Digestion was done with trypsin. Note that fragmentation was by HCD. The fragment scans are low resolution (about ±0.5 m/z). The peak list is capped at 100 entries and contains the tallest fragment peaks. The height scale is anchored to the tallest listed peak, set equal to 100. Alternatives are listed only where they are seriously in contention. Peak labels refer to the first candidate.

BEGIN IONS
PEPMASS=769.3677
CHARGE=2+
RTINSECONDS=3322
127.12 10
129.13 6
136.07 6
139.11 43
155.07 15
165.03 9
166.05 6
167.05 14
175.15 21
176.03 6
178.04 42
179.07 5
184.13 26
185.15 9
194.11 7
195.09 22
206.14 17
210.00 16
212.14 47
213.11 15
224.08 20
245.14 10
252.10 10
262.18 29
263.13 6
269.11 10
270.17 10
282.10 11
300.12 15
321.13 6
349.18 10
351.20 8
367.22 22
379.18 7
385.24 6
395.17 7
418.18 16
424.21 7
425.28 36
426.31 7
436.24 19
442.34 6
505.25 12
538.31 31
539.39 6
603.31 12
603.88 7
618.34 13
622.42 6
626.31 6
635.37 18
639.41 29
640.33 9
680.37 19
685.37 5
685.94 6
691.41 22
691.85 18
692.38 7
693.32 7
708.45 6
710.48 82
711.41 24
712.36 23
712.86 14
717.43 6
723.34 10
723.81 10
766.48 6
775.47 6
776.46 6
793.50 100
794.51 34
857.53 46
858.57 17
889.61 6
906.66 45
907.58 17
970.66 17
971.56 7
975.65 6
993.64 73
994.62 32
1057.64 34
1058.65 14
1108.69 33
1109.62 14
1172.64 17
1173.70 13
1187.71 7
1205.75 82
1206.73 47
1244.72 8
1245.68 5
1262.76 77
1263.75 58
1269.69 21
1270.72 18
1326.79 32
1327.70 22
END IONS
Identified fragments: 136.07: Imm-Y, 175.15: y1, 184.13: a2, 194.11: b2-H2O, 212.14: b2, 245.14: y2-NH3, 262.18: y2, 269.11: b3, 425.28: y3, 426.31: y3 iso1, 538.31: y4, 539.39: y4 iso1, 622.42: y5-NH3, 635.37: y11^2, 639.41: y5, 640.33: y5 iso1, 710.48: y6, 711.41: y6 iso1, 857.53: y7, 858.57: y7 iso1, 970.66: y8, 971.56: y8 iso1, 1057.64: y9, 1058.65: y9 iso1, 1172.64: y10, 1173.70: y10 iso1, 1269.69: y11, 1270.72: y11 iso1, 1326.79: y12, 1327.70: y12 iso1
Shortlist:
#1 (+57.02)-GPGPDSLM(+15.99)ATLYSR | about even, 50%
Precursor neutral mass: 1536.721 Da